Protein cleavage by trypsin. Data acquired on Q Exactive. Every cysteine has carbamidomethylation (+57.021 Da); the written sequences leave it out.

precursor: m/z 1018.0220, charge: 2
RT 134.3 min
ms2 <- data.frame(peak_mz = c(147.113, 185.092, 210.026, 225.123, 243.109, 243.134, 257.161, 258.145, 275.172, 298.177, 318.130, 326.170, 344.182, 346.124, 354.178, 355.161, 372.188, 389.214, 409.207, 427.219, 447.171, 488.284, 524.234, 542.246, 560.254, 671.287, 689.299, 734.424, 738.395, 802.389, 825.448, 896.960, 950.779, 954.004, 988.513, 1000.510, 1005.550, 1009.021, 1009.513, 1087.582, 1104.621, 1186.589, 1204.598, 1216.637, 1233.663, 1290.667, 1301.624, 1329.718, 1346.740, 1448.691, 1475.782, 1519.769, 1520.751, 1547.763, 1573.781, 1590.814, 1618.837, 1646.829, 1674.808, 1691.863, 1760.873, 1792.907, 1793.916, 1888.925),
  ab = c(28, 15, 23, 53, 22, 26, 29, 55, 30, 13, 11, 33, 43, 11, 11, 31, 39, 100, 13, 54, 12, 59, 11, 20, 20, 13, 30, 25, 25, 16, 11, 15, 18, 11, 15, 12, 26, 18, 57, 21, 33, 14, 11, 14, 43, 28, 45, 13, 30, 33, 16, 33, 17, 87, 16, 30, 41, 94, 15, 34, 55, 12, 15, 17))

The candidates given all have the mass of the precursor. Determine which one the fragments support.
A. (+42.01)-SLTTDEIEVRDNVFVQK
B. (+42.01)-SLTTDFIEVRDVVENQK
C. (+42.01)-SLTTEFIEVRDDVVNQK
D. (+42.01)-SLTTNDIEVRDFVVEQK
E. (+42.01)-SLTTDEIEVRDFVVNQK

Choose E, (+42.01)-SLTTDEIEVRDFVVNQK. b and y ions that find a matching peak: 22 for A, 16 for B, 15 for C, 10 for D and 27 for E.

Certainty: 99%
Peaks accounted for:
147.113: y1
275.172: y2
389.214: y3
488.284: y4
734.424: y6
1005.550: y8
1104.621: y9
1233.663: y10
1346.740: y11
1475.782: y12
738.395: y12++
1590.814: y13
1691.863: y14
1792.907: y15
896.960: y15++
243.134: b2
344.182: b3
560.254: b5
689.299: b6
802.389: b7
1186.589: b10
1301.624: b11
1448.691: b12
1547.763: b13
1646.829: b14
1760.873: b15
1888.925: b16
257.161: y2-H2O
258.145: y2-NH3
372.188: y3-NH3
988.513: y8-NH3
1087.582: y9-NH3
1216.637: y10-NH3
1329.718: y11-NH3
1573.781: y13-NH3
225.123: b2-H2O
326.170: b3-H2O
427.219: b4-H2O
542.246: b5-H2O
671.287: b6-H2O
1519.769: a13
1618.837: a14
1009.021: p-H2O++
1009.513: p-NH3++
243.109: int. NQ
318.130: int. TTD
346.124: int. TDE
447.171: int. TTDE
1793.916: y15 isotope